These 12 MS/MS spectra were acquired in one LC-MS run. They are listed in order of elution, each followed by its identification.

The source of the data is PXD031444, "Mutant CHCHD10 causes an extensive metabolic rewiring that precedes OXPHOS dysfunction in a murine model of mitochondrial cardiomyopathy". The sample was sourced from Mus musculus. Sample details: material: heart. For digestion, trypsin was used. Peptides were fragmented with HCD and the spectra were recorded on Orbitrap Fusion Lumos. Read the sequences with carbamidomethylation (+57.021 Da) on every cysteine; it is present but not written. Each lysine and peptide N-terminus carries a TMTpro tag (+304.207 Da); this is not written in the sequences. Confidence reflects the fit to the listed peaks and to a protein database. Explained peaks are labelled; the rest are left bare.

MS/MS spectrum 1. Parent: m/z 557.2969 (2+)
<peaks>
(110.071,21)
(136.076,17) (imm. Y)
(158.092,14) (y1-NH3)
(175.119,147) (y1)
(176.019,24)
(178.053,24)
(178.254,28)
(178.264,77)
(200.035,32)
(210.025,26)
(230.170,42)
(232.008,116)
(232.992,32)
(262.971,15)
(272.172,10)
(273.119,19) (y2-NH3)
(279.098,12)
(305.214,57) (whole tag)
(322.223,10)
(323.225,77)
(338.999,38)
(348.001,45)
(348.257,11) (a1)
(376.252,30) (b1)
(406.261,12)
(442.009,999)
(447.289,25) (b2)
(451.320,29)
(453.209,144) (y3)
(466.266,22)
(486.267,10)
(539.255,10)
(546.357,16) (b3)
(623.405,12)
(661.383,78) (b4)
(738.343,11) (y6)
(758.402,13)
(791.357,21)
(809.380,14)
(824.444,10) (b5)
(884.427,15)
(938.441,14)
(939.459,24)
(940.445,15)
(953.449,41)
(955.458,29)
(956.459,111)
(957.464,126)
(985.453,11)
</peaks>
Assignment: AAVDYDR - 99%
Chemical formula: C42[13C]7H77N11[15N]2O16

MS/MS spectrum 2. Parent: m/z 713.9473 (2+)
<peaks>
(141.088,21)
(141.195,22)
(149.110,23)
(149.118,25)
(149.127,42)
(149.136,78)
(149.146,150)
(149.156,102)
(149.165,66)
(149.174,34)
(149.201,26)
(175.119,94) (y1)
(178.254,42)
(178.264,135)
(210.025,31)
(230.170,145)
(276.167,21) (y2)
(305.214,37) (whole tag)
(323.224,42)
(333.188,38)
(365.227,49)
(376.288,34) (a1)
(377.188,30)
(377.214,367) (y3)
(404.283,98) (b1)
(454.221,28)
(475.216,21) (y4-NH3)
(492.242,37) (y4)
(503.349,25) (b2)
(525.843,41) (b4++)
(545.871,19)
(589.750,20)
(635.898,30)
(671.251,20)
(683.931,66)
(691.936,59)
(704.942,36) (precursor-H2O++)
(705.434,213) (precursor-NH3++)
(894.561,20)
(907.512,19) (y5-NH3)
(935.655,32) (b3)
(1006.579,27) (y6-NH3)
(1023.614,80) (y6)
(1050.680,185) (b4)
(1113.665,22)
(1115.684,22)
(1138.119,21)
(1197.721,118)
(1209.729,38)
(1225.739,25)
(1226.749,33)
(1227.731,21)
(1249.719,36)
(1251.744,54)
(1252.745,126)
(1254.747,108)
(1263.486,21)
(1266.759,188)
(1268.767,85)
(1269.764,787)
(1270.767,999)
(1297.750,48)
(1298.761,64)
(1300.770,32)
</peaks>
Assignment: VVKDTTR - 99%
Chemical formula: C50[13C]14H113N13[15N]4O18
From protein: V-type proton ATPase subunit E 1 (Atp6v1e1, P50518)

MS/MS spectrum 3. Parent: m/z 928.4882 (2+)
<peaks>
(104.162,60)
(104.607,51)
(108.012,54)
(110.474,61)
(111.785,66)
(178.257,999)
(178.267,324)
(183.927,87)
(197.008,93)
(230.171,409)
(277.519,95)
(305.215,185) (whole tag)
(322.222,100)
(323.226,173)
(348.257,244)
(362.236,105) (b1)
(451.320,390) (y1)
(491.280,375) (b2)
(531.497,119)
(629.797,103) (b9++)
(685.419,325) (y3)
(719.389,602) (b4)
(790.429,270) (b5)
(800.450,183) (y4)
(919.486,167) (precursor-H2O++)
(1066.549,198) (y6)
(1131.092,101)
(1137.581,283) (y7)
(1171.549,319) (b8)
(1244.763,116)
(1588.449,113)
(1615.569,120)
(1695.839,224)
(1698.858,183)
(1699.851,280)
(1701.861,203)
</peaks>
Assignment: GEIDAHEDSFK - 99%
Chemical formula: C69[13C]14H128N16[15N]4O27
From protein: Spectrin alpha chain, non-erythrocytic 1 (Sptan1, P16546)

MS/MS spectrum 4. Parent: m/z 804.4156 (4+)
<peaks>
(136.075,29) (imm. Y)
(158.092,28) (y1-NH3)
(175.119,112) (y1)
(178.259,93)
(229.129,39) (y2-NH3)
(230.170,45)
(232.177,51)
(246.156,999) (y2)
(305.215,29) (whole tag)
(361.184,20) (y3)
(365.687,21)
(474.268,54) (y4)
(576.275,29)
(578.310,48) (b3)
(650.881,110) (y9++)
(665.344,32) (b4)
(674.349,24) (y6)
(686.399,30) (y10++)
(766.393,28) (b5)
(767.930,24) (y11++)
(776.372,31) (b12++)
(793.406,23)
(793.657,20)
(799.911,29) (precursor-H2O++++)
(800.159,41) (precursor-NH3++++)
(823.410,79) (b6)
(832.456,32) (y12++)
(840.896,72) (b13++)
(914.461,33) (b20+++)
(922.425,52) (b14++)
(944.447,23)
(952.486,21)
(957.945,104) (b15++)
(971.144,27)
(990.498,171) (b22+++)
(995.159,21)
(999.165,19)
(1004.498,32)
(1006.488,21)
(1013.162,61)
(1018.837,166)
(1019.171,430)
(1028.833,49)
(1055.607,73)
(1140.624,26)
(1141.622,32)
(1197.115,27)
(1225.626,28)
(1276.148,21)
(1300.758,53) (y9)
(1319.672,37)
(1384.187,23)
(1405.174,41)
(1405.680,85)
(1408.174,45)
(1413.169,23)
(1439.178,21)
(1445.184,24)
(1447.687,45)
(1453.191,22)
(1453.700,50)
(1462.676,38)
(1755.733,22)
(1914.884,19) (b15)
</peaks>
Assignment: GSESTGPVTCRDEYAPPKAELDAR - 99%
Chemical formula: C124[13C]14H222N34[15N]4O47S
From protein: Titin (Ttn, A2ASS6)

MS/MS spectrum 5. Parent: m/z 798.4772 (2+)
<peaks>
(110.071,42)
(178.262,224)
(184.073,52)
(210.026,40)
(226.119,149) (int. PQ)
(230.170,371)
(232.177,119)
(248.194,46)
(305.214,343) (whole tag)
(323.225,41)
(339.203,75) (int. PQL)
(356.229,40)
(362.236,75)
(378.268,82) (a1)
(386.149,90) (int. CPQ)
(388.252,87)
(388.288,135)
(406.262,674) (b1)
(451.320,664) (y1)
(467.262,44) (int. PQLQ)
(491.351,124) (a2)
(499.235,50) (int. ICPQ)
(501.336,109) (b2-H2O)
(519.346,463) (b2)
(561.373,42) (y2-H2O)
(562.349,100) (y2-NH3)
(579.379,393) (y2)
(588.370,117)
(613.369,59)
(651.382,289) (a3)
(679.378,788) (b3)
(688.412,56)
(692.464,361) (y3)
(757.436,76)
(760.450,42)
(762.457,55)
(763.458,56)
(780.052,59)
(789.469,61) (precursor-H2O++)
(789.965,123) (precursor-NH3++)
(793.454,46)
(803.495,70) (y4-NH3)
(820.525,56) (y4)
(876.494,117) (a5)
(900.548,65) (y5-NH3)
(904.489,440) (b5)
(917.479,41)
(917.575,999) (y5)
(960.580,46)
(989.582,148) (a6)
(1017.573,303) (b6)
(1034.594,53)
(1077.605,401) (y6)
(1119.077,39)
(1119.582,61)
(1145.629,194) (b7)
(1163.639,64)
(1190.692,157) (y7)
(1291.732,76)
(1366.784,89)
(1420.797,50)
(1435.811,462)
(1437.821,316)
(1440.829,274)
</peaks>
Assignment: TICPQLQK - 99%
Chemical formula: C58[13C]14H124N14[15N]4O19S
From protein: D-glutamate cyclase, mitochondrial (Dglucy, Q8BH86)

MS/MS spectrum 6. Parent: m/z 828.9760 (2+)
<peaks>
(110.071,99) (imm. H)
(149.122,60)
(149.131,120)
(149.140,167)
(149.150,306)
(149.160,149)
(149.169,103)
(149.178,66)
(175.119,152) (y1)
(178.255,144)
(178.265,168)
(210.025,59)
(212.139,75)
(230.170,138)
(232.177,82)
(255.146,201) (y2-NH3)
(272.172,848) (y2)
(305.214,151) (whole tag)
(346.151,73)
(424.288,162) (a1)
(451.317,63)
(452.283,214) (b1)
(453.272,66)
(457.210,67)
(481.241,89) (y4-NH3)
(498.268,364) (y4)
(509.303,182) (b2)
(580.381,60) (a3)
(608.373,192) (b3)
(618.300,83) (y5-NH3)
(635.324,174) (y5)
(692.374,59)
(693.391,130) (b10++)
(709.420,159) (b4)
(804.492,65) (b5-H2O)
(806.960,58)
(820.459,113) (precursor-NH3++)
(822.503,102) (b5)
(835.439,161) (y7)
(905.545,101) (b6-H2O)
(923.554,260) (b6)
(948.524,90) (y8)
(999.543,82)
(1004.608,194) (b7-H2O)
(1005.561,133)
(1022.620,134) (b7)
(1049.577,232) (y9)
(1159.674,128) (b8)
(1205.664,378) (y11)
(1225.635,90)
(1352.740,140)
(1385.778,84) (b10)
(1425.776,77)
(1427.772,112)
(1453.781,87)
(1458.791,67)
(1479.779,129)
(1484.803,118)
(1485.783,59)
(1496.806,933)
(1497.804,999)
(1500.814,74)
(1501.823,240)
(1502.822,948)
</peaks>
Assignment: FGVTITVHPEPR - 99%
Chemical formula: C70[13C]7H122N18[15N]2O20
From protein: Titin (Ttn, A2ASS6)

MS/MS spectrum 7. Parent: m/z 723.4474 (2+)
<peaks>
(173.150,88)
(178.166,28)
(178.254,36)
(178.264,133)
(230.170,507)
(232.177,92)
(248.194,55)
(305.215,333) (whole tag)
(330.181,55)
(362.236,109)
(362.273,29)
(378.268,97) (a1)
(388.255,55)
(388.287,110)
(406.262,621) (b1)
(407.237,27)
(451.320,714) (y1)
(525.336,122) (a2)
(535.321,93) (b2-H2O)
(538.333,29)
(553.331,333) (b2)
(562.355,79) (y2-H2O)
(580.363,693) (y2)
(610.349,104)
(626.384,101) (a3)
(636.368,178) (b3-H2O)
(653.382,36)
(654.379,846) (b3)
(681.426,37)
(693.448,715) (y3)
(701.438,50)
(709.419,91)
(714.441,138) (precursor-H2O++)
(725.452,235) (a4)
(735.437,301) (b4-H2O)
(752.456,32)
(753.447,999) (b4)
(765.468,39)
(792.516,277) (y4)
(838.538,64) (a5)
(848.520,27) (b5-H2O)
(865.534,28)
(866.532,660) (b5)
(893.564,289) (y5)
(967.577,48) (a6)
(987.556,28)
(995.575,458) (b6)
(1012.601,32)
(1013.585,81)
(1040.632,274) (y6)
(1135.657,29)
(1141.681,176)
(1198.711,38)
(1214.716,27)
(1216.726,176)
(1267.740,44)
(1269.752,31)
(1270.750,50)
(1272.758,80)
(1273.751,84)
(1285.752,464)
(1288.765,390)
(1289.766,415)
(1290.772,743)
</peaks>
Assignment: TFTVIEK - 99%
Chemical formula: C55[13C]14H114N10[15N]4O18
From protein: Delta(3,5)-Delta(2,4)-dienoyl-CoA isomerase, mitochondrial (Ech1, O35459)

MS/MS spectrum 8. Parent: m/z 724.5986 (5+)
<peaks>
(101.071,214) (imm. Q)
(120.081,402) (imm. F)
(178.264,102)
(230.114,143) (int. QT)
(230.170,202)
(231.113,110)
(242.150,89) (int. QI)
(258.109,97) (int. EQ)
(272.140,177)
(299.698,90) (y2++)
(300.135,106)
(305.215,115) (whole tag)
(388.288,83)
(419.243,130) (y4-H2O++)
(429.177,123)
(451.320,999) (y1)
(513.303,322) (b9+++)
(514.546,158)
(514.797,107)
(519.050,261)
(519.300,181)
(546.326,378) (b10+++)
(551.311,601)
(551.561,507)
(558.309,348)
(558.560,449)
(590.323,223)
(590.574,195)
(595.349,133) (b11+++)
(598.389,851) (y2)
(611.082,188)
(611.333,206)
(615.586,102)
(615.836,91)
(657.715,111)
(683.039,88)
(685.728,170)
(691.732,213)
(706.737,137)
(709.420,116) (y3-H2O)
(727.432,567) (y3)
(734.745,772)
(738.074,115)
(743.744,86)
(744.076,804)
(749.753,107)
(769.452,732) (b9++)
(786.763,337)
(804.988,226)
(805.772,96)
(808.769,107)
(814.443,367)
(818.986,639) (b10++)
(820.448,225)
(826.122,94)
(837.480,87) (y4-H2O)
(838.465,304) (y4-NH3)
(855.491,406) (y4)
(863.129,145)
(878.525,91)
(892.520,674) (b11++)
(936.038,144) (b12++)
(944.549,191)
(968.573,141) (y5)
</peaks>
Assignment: KRIEGGSSNVFSM(+15.99)FEQTQIQEFK - 90%
Chemical formula: C142[13C]21H259N35[15N]6O48S

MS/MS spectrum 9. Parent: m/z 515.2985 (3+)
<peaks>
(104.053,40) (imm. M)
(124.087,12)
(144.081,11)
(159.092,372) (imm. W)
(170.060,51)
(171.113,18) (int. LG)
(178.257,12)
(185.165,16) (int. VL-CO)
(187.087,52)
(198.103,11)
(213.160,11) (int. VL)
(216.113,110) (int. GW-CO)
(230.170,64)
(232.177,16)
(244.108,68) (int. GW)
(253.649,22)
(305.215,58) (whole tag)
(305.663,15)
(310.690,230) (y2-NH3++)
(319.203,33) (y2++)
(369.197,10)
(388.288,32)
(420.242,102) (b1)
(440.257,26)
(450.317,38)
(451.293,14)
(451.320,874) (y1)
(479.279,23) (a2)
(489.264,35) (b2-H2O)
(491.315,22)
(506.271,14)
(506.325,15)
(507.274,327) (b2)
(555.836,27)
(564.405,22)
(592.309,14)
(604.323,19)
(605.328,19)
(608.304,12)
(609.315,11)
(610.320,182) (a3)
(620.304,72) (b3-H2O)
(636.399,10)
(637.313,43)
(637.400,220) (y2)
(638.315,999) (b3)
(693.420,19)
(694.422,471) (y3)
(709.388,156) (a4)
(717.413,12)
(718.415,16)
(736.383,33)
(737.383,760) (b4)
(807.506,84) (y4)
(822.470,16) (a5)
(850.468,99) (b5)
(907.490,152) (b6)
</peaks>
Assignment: DSMVLGWK - 99%
Chemical formula: C58[13C]14H116N12[15N]4O18S
From protein: Myomesin-1 (Myom1, Q62234)

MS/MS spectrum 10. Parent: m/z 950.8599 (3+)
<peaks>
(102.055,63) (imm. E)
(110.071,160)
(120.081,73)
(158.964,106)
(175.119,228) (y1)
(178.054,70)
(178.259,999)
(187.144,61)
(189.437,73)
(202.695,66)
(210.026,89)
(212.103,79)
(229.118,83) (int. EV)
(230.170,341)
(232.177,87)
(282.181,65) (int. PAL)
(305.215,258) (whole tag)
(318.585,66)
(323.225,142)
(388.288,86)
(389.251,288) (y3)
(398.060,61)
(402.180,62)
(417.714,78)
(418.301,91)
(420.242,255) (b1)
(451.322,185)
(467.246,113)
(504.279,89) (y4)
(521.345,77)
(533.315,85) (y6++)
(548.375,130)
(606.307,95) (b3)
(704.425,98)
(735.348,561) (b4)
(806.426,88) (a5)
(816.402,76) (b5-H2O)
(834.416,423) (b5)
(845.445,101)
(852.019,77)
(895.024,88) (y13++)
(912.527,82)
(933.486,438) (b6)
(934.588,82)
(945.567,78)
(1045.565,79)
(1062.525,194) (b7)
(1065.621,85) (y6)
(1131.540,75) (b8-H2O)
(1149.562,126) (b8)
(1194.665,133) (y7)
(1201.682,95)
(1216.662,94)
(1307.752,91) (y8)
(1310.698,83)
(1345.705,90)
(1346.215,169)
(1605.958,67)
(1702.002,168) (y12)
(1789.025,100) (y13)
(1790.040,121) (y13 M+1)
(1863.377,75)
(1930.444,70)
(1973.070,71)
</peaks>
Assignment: DGEEVVESPALLLEKEDTIR - 99%
Chemical formula: C112[13C]14H210N26[15N]4O43

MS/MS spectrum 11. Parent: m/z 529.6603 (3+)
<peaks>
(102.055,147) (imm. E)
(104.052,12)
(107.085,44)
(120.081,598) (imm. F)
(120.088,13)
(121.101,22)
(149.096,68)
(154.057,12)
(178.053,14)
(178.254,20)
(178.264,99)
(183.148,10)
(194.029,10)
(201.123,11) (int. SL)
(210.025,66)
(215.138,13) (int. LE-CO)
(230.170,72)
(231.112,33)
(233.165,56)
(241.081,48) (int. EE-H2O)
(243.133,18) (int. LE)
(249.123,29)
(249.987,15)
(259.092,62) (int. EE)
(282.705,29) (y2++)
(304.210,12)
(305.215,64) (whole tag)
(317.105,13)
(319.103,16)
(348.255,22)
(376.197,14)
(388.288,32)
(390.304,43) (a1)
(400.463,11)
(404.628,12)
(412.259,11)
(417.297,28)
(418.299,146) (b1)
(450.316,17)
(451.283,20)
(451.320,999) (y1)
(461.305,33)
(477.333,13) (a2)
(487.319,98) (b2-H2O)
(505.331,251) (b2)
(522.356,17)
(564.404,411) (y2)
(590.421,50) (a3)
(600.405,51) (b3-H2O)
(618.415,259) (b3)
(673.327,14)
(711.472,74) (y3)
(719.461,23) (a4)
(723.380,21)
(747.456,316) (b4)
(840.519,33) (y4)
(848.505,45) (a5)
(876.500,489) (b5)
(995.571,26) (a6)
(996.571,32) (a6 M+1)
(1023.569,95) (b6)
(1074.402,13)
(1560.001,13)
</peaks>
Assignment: LSLEEFIK - 99%
Chemical formula: C62[13C]14H125N11[15N]4O20
From protein: Hippocalcin-like protein 1 (Hpcal1, P62748)

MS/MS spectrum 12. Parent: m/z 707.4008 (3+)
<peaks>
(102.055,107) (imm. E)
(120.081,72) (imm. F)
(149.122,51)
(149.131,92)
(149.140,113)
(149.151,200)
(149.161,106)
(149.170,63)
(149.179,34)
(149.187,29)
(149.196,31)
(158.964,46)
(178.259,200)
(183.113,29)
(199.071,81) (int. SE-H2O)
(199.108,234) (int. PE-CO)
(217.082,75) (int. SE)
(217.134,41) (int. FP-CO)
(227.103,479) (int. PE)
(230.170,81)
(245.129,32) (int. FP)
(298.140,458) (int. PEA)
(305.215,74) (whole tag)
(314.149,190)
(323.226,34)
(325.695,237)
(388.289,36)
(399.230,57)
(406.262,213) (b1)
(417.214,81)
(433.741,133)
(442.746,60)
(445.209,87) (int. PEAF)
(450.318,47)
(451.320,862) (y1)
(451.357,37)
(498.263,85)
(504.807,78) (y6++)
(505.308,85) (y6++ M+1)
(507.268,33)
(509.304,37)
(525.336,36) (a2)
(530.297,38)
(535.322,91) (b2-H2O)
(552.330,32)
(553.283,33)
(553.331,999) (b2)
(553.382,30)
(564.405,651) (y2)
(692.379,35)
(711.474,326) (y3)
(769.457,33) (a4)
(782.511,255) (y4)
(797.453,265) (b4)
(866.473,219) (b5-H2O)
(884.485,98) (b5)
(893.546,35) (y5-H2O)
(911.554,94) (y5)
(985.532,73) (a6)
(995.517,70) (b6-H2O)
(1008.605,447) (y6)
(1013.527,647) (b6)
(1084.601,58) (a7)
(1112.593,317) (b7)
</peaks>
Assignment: TFPFSEVPEAFLK - 99%
Chemical formula: C90[13C]14H156N16[15N]4O26
From protein: NAD(P)H oxidoreductase RTN4IP1, mitochondrial (Rtn4ip1, Q924D0)